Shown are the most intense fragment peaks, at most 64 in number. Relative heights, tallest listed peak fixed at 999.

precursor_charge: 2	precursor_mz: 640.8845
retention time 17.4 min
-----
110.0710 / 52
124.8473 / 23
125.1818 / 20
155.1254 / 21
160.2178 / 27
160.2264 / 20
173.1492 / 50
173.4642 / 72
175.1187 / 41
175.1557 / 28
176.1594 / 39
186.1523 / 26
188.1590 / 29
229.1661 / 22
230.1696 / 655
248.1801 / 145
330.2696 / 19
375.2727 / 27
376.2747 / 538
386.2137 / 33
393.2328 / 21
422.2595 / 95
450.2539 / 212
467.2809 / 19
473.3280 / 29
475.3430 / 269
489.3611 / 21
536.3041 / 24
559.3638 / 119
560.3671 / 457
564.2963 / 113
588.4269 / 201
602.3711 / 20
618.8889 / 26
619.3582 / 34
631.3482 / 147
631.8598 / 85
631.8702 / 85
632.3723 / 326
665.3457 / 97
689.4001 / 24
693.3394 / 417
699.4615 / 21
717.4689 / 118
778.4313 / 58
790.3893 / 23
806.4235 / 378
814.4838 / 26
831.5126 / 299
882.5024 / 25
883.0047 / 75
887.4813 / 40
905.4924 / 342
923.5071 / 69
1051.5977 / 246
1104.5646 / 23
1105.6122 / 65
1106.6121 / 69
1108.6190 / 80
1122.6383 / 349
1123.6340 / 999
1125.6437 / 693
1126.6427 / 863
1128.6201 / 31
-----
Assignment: (tmt)-NGYEIVK(tmt)
How sure: highly likely
Not ruled out: -
Modifications: a TMT 6/10/11-plex tag on the N-terminus and a TMT 6/10/11-plex tag on K7
Bonds covered: 4 of 6
Neutral mass: 1279.754 Da
Residues the ladder does not order: N1-Y3
Explained peaks:
230.1696 → intact tag
376.2747 → y1
693.3394 → b4
806.4235 → b5
905.4924 → b6
632.3723 → parent-NH3++
475.3430 → y2
588.4269 → y3
717.4689 → y4
564.2963 → b3
665.3457 → a4
778.4313 → a5
887.4813 → b6-H2O
536.3041 → a3
699.4615 → y4-H2O

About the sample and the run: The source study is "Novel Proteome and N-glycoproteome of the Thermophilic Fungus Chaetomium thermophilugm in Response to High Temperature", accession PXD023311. The sample comes from Thermochaetoides thermophila. Sample details: strain: CGMCC 3.17990; material: mycelium; medium: CCM medium; time: 3 days growth; temperature: 30, 50 and 55 °C mixed in one TMT set; fraction: 2. Proteins were subjected to digestion with trypsin. Instrument used: Q Exactive Plus. Fragmentation used: HCD.